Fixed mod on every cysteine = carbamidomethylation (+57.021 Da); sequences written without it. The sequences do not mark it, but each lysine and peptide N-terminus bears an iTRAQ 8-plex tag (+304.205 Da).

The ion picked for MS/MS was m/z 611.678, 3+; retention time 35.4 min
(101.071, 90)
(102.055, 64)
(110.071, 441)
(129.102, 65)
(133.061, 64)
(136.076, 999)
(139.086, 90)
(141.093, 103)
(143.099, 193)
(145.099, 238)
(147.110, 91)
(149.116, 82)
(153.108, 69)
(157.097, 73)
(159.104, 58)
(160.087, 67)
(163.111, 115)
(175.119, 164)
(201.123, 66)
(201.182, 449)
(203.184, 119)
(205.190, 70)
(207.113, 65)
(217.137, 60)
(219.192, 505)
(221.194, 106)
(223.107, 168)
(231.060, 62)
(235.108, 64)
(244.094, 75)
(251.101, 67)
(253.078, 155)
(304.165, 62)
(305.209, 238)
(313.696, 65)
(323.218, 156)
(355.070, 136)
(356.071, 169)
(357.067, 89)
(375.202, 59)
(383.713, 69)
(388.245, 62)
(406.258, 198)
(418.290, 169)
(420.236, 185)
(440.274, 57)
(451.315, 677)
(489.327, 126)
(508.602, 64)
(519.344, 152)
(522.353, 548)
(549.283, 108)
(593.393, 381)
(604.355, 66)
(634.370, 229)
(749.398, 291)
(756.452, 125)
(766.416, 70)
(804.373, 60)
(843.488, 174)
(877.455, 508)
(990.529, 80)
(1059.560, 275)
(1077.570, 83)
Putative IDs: {"TLDDQLSYAAK": "almost certain, 99%"}
Matched intensity: 52%
Cleavages seen: 10 of 10
Measured neutral mass: 1832.012 Da
Order not shown by the fragments: none
Peak identities: 101.071 imm. Q, 136.076 imm. Y, 201.123 int LS, 207.113 int YA-CO, 223.107 int SY-CO, 231.060 int DD, 235.108 int YA, 244.094 int DQ, 251.101 int SY, 305.209 cleaved tag, 406.258 b1, 451.315 y1, 519.344 b2, 522.353 y2, 593.393 y3, 634.370 b3, 749.398 b4, 756.452 y4, 843.488 y5, 877.455 b5, 990.529 b6, 1059.560 b7-H2O, 1077.570 b7

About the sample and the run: Material from Penaeus vannamei was analysed. Conditions of this sample: material: hepatopancreas; treatment: white spot syndrome virus infection; time: 12 h post infection. Proteolysis: trypsin. MS/MS acquired on Q Exactive HF.